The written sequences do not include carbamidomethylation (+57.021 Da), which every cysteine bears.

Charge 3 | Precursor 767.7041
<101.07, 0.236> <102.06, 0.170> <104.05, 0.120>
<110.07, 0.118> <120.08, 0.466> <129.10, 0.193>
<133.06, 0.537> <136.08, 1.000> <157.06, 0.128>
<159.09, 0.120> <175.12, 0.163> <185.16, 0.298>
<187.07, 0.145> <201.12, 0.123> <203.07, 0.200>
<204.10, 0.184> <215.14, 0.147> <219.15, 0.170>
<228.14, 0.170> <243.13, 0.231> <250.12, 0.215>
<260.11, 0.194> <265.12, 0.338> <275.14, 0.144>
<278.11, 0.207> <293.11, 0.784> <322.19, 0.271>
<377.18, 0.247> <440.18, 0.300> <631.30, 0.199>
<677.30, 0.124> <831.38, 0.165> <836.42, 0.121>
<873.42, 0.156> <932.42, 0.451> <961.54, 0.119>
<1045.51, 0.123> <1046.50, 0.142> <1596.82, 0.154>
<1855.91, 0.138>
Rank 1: YEFVQYIANQLTAEGHDFR [90%]
Modified residues: none
Precursor mass error: +1.9 ppm
Share of listed intensity explained: 57%
Backbone bonds with an ion: 8 of 18
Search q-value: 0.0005
Source protein: Ribose-phosphate pyrophosphokinase, putative (Tb05.27M3.210, Q57Z76)
Position in protein: 426-444
Neutral mass: 2300.090 Da
Ions assigned:
immonium Q	101.07
immonium E	102.06
immonium H	110.07
immonium F	120.08
immonium Y	136.08
y1	175.12
int EG	187.07
int LT	215.14
int VQ	228.14
a2	265.12
b2	293.11
y2	322.19
b3	440.18
y5	631.30
y7	831.38
y15-NH3++	873.42
y8	932.42
y9	1045.51

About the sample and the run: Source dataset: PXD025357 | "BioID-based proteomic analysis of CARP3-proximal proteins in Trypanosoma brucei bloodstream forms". Origin (species): Trypanosoma brucei. Sample details: material: cells; time: bloodstream form. Protease: trypsin. What were the spectra measured on? Q Exactive. Peaks come from MaxQuant's processed lists, in which most multiply charged fragments are given as 1+.